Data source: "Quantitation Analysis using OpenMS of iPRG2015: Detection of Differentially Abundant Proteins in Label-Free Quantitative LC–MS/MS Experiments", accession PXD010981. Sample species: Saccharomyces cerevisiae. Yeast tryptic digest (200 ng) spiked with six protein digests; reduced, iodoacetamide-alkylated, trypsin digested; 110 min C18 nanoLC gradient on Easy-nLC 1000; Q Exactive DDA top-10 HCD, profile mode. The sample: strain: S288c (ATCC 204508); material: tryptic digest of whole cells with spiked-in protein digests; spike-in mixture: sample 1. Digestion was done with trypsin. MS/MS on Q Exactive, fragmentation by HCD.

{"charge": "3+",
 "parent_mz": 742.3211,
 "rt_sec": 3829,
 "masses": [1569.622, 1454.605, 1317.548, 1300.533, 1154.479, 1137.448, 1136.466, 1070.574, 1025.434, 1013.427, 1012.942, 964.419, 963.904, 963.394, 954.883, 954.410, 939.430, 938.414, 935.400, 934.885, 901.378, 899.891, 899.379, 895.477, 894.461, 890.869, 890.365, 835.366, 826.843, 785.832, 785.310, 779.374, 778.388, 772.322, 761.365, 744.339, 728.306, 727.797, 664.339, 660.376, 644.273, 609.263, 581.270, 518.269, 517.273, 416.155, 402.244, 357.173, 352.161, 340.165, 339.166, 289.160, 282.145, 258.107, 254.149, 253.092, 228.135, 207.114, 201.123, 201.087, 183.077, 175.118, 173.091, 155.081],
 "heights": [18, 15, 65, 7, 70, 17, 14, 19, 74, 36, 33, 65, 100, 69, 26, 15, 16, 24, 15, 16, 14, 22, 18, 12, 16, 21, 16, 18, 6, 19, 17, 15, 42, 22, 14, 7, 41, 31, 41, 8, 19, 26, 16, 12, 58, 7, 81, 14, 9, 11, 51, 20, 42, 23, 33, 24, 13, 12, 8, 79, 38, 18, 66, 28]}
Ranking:
- EAVGAEVDHYESC[Carbamidomethyl]NFDINR | confident, 99%
Mods: carbamidomethylation on C13; Calculated mass: 2223.9491 Da; Matched intensity: 74%; Cleavages seen: 16 of 18; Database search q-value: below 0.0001; Residues whose order the peaks leave open: E1-A2, E6-V7
Identified fragments: 175.118: y(1) | 289.160: y(2) | 402.244: y(3) | 517.273: y(4) | 664.339: y(5) | 778.388: y(6) | 938.414: y(7) | 1025.434: y(8) | 1154.479: y(9) | 1317.548: y(10) | 1454.605: y(11) | 727.797: y(11)++ | 1569.622: y(12) | 785.310: y(12)++ | 899.379: y(14)++ | 934.885: y(15)++ | 963.394: y(16)++ | 1012.942: y(17)++ | 201.087: b(2) | 357.173: b(4) | 644.273: b(12)++ | 761.365: y(6)-NH3 | 1136.466: y(9)-H2O | 1137.448: y(9)-NH3 | 1300.533: y(10)-NH3 | 890.365: y(14)-H2O++ | 890.869: y(14)-NH3++ | 954.410: y(16)-H2O++ | 954.883: y(16)-NH3++ | 183.077: b(2)-H2O | 282.145: b(3)-H2O | 339.166: b(4)-H2O | 772.322: b(14)-H2O++ | 173.091: a(2) | 228.135: IN internal | 253.092: DH internal | 258.107: GAE internal | 352.161: VDH internal | 416.155: DHY internal | 963.904: y(16)++ isotope